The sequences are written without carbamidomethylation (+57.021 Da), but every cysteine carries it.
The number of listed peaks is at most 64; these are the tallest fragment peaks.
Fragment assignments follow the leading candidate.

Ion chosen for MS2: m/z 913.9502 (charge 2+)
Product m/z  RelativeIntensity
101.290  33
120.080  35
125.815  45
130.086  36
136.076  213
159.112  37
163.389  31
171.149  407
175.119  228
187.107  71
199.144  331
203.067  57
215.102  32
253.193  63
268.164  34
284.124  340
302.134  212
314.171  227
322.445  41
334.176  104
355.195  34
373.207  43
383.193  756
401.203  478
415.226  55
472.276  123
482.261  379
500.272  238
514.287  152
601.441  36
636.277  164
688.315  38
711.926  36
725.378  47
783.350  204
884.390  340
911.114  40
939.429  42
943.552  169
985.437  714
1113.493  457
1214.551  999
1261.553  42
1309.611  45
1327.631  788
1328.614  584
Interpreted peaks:
ion	m/z
y1	175.119
y5	636.277
y6	783.350
y7	884.390
y8	985.437
y9	1113.493
y10	1214.551
y11	1327.631
b2	199.144
b3	314.171
b4	401.203
b5	500.272
y11-H2O	1309.611
b4-H2O	383.193
b5-H2O	482.261
a2	171.149
a4	373.207
a5	472.276
SV-CO internal	159.112
SV internal	187.107
DS internal	203.067
VD internal	215.102
VDS-H2O internal	284.124
VDS internal	302.134
imm. F	120.080
Plausible peptides:
* VVDSVITQTTFSNMER | 99%
PTMs: none; Elemental formula: C77H127N21O28S; Monoisotopic mass: 1825.8880 Da; Precursor error: -1.2 ppm; Share of listed intensity explained: 80%; Backbone bonds with an ion: 11 of 15; Protein's organism: Trypanosoma brucei; Precursor neutral mass: 1825.886 Da; Order taken from the database: S12-E15

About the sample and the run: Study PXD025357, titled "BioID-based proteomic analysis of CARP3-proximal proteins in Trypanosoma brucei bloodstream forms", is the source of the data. Sample from Trypanosoma brucei. The sample: material: cells; time: bloodstream form. enzyme=trypsin. Instrument of acquisition: Q Exactive. Fragment m/z values are singly charged equivalents where a charge could be assigned, and as recorded otherwise.